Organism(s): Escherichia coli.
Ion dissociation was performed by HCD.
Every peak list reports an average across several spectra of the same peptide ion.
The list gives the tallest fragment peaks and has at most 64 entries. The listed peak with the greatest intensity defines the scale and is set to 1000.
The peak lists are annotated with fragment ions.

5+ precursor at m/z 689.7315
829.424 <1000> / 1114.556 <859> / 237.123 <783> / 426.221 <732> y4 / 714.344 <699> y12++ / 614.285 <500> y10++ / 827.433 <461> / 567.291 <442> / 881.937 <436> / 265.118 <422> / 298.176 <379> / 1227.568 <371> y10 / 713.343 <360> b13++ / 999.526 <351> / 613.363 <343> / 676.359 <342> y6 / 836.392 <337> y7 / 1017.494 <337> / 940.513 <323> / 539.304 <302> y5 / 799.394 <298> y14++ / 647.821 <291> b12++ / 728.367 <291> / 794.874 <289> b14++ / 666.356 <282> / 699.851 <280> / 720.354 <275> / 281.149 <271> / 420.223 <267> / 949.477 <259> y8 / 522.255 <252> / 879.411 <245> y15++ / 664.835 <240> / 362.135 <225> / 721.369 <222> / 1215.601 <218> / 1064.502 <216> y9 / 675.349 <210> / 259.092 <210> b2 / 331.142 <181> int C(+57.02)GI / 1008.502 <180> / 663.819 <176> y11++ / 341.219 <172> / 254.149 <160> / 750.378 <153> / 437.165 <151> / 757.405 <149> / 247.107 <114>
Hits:
1. EEFKPIHAGEVGMYVC(+57.02)GITVYDLC(+57.02)HIGHGR - 99%
Elemental formula: C152H230N42O44S3
Intensity explained: 36%